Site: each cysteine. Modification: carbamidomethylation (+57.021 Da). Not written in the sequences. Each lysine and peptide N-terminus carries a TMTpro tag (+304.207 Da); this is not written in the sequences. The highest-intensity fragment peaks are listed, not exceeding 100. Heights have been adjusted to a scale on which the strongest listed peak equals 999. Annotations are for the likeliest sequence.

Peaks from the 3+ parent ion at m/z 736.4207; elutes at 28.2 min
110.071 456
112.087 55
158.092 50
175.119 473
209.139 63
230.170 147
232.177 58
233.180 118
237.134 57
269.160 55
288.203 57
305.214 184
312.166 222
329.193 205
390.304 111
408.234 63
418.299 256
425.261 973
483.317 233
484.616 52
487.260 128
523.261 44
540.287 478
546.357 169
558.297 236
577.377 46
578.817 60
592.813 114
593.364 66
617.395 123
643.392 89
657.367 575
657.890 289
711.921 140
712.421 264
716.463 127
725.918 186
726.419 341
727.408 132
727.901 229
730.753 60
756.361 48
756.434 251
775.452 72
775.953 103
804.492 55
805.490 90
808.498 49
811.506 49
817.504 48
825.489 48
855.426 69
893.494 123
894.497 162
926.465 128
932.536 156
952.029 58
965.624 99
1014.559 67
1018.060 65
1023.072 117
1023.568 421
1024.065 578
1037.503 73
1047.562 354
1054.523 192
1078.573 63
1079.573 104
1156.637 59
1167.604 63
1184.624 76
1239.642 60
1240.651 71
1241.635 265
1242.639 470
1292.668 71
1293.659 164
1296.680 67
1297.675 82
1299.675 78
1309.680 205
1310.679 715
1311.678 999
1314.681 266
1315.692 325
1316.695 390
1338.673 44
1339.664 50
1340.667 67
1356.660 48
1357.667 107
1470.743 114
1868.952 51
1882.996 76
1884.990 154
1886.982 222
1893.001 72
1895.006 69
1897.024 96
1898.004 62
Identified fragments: 110.071 is H immonium, 112.087 is R-NH3 immonium, 158.092 is y1-NH3, 175.119 is y1, 305.214 is whole tag, 312.166 is y3-NH3, 329.193 is y3, 483.317 is b3++, 487.260 is y5, 540.287 is y11++, 558.297 is y6, 593.364 is b5++, 657.367 is y7, 657.890 is b6++, 726.419 is b7++, 730.753 is precursor-NH3+++, 756.434 is y8, 775.953 is b8++, 825.489 is b9++, 893.494 is y9, 965.624 is b3, 1079.573 is y11, 1242.639 is y12, 1339.664 is y13-H2O, 1340.667 is y13-H2O isotope, 1357.667 is y13, 1470.743 is y14
Top candidate: KLDYGQ(+0.98)HVVAGTPGR (near certain, 99%)
Modifications: deamidation on Q6 | Monoisotopic mass: 2206.2355 Da | Bond coverage: 12 of 14 | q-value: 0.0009 | Protein's organism: Homo sapiens | Observed mass: 2206.240 Da

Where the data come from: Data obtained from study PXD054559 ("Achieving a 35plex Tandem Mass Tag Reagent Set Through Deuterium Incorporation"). The biological material was derived from Homo sapiens. Sample conditions: material: cells. Proteins were subjected to digestion with trypsin. Which fragmentation method? HCD.